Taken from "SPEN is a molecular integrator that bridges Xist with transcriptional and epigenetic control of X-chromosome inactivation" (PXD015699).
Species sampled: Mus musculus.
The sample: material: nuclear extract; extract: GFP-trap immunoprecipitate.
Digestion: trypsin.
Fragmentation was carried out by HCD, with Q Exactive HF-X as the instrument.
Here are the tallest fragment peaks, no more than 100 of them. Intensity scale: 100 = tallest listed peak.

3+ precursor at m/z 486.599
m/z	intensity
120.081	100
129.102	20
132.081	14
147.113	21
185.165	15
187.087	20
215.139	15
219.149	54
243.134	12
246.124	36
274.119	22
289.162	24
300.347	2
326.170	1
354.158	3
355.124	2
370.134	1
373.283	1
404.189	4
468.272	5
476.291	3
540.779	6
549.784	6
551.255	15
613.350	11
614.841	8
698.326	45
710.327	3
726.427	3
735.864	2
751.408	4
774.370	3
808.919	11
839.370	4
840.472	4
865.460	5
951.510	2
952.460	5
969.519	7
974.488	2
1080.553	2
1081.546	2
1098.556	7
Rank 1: FVIEENLHCIIK
How sure: very high, 99%
PTMs: none | Theoretical neutral mass: 1456.7748 Da | Intensity explained: 52% | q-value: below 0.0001 | From protein: Nuclear cap-binding protein subunit 1 (Ncbp1, Q3UYV9) | Protein positions: 312-323 | Taxon: Mus musculus | Stretches of unproven order: F1-I3
Marked peaks: 120.081 = immonium F | 129.102 = y1-H2O | 147.113 = y1 | 215.139 = internal-IE-CO | 219.149 = a2 | 243.134 = internal-IE | 354.158 = internal-LHC | 373.283 = y3 | 476.291 = y4 | 540.779 = y9-H2O++ | 549.784 = y9++ | 613.350 = y5 | 726.427 = y6 | 840.472 = y7 | 951.510 = y8-H2O | 969.519 = y8 | 1080.553 = y9-H2O | 1081.546 = y9-NH3 | 1098.556 = y9